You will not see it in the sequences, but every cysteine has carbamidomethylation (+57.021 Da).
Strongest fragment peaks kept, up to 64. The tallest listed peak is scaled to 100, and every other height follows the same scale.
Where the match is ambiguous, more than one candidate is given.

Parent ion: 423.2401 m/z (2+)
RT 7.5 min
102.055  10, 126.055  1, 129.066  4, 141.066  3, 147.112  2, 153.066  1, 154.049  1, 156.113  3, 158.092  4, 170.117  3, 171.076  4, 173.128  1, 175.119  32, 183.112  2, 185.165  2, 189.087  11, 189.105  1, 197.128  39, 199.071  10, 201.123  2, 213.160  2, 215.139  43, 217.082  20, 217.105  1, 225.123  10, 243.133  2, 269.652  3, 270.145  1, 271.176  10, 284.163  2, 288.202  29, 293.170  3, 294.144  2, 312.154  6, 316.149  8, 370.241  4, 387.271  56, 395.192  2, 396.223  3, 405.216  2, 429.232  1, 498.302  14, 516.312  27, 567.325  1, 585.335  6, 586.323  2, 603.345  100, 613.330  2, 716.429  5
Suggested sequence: ELSEVIR
Confidence: 80%
Alternative assignments: ELSEVLR 20%
These differ only by I and L, which have the same mass.
Peak identities under the best match:
a1	102.055
y1-NH3	158.092
int. LS-CO	173.128
y1	175.119
int. LS-H2O	183.112
int. VI-CO	185.165
int. SE-CO	189.087
int. SE-H2O	199.071
int. LS	201.123
int. VI	213.160
a2	215.139
int. SE	217.082
b2-H2O	225.123
b2	243.133
y2-NH3	271.176
y2	288.202
y5-H2O^2	293.170
b3-H2O	312.154
int. SEV	316.149
y3-NH3	370.241
y3	387.271
int. LSEV	429.232
y4-H2O	498.302
y4	516.312
y5-H2O	585.335
y5-NH3	586.323
y5	603.345
y6	716.429

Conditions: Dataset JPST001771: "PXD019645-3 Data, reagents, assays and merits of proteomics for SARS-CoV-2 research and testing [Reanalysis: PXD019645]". The proteins had been digested by trypsin. Measured on Orbitrap Fusion Lumos.